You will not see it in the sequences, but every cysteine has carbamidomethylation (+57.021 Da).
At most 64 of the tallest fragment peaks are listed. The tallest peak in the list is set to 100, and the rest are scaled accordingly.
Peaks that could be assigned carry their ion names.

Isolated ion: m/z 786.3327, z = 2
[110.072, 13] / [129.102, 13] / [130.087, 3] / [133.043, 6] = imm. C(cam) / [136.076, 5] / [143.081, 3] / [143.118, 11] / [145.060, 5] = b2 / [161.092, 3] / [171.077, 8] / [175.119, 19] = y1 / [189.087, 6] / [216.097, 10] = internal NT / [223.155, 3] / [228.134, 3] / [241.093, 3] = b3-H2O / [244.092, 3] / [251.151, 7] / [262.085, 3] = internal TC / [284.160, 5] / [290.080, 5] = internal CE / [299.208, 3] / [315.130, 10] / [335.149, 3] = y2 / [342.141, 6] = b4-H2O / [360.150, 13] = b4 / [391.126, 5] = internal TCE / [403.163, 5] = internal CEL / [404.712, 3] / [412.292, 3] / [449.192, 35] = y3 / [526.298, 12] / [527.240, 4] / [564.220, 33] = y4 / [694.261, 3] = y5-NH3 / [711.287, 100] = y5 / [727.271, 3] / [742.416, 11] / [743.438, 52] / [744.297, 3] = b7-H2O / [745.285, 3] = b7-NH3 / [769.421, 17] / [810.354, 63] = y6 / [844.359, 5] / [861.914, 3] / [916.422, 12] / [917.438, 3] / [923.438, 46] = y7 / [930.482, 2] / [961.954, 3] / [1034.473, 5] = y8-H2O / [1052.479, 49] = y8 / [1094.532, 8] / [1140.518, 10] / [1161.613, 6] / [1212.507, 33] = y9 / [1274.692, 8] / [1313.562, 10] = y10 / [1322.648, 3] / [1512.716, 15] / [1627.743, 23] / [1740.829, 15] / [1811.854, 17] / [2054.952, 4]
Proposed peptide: GSNTCELVFDNCR 99%
Molecular formula: C62H98N20O24S2
Precursor error: +0.3 ppm
Explained intensity: 58%
Source protein: Isovaleryl-CoA dehydrogenase, mitochondrial (NEMVEDRAFT_v1g194219, A7SWC2)
Protein positions: 246-258
Protein's organism: Nematostella vectensis
Order not shown by the fragments: G1-S2

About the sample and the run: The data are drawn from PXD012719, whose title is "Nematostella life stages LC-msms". The sample originates from Nematostella vectensis. The protease here was trypsin. Acquisition was done on Q Exactive. Multiply charged fragments may be listed at their singly charged m/z, since the data were charge-deconvoluted.